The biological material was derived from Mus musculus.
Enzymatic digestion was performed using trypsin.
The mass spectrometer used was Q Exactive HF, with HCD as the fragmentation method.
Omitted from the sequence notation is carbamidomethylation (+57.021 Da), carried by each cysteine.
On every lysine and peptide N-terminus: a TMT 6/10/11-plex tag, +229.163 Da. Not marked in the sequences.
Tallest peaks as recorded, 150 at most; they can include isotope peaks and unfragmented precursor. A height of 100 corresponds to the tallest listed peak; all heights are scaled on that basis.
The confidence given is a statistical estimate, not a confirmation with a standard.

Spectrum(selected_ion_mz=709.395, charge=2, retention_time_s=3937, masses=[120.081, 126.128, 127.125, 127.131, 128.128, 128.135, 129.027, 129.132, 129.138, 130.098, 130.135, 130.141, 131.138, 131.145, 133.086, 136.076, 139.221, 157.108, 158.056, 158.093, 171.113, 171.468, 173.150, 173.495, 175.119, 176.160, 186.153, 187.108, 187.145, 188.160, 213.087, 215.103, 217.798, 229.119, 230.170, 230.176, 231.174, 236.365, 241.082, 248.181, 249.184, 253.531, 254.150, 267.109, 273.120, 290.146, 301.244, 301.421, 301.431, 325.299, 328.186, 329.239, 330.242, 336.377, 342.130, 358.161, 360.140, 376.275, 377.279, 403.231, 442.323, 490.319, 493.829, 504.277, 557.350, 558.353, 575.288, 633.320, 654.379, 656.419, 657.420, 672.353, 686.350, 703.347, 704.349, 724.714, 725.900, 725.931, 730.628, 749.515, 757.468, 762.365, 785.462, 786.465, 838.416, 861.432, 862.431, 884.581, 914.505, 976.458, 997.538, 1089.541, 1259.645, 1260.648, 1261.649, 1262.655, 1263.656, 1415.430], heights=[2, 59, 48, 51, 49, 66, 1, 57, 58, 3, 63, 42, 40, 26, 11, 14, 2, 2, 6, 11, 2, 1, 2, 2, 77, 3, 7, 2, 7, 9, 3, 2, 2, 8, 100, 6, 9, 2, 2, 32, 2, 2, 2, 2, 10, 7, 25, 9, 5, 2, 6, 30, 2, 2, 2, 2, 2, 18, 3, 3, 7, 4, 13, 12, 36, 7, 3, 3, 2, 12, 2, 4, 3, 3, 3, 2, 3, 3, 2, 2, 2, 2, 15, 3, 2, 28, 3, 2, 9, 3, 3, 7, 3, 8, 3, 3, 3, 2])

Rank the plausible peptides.
VLDVEETIDR
Conf.: 0.99

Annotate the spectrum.
175.12 y1
290.15 y2
403.23 y3
504.28 y4
633.32 y5
762.37 y6
861.43 y7
976.46 y8
1089.54 y9
329.24 b1
442.32 b2
557.35 b3
656.42 b4
785.46 b5
914.51 b6
157.11 y1-H2O
158.09 y1-NH3
273.12 y2-NH3
997.54 b7-H2O
301.24 a1
757.47 a5
187.11 internal-DV-CO
215.10 internal-DV
229.12 internal-LD
328.19 internal-LDV
342.13 internal-EET-H2O
358.16 internal-VEE
360.14 internal-EET
230.17 cleaved tag
126.13 reporter ion
127.13 reporter ion
127.13 reporter ion
128.13 reporter ion
128.14 reporter ion
129.13 reporter ion
129.14 reporter ion
130.14 reporter ion
130.14 reporter ion
131.14 reporter ion
131.15 reporter ion
231.17 cleaved tag M+1
330.24 b1 M+1
558.35 b3 M+1
657.42 b4 M+1
786.47 b5 M+1
862.43 y7 M+1

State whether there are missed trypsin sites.
No, none.

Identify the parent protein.
Coiled-coil domain containing 85A (Ccdc85a, F6TRJ8), residues 83 to 92.

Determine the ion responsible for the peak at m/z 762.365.
You are looking at y6 at m/z 762.365, which corresponds to the last 6 residues (EETIDR), charge 1+.